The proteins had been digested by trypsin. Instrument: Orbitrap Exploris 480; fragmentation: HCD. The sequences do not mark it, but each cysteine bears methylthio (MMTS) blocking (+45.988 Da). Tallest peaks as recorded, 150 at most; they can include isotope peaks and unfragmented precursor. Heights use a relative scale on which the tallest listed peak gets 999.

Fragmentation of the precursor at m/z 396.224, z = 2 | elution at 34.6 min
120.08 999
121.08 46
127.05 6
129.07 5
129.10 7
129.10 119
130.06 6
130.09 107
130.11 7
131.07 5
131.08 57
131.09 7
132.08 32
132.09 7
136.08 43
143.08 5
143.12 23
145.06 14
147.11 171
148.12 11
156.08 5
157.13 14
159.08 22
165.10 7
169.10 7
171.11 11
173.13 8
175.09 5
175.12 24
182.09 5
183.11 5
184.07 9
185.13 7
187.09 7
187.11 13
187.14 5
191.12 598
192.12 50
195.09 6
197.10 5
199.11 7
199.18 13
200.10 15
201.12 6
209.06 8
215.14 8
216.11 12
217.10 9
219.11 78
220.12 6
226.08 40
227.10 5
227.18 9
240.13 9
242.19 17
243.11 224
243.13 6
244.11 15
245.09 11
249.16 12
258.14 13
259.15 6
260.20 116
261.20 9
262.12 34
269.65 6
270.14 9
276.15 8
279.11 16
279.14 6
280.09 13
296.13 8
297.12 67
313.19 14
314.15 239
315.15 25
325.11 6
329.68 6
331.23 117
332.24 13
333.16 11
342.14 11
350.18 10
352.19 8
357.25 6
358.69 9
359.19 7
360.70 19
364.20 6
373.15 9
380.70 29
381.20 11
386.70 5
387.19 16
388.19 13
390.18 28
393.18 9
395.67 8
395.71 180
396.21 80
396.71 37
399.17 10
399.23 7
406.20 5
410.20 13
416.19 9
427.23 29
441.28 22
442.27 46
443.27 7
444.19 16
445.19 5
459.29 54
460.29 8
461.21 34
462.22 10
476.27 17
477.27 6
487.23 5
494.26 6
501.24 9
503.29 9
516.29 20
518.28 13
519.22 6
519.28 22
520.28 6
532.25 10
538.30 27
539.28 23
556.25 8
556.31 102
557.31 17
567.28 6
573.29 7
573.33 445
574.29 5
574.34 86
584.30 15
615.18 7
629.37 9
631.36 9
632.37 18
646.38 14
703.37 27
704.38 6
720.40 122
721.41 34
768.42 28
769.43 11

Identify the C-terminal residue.
Lysine [K].

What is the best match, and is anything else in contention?
AFNQALK (0.99)

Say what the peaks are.
120.08,imm F
121.08,imm F isotope
129.10,y1-H2O
130.09,y1-NH3
130.11,y1-H2O isotope
147.11,y1
148.12,y1 isotope
157.13,int AL-CO
185.13,int AL
191.12,a2
192.12,a2 isotope
200.10,int QA
219.11,b2
220.12,b2 isotope
242.19,y2-H2O
243.11,int NQ
244.11,int NQ isotope
260.20,y2
261.20,y2 isotope
262.12,int FN
313.19,int QAL
314.15,int NQA
315.15,int NQA isotope
331.23,y3
332.24,y3 isotope
333.16,b3
352.19,y6-NH3(2+)
360.70,y6(2+)
390.18,int FNQ
427.23,int NQAL
441.28,y4-H2O
442.27,y4-NH3
443.27,y4-NH3 isotope
444.19,b4-NH3
445.19,b4-NH3 isotope
459.29,y4
460.29,y4 isotope
461.21,b4
462.22,b4 isotope
532.25,b5
556.31,y5-NH3
557.31,y5-NH3 isotope
573.33,y5
574.34,y5 isotope
703.37,y6-NH3
704.38,y6-NH3 isotope
720.40,y6
721.41,y6 isotope

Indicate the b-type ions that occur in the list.
b2, b3, b4 and b5.

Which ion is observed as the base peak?
You are looking at imm F at m/z 120.08, which corresponds to the immonium ion of phenylalanine.

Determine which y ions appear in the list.
y1, y2, y3, y4, y5 and y6.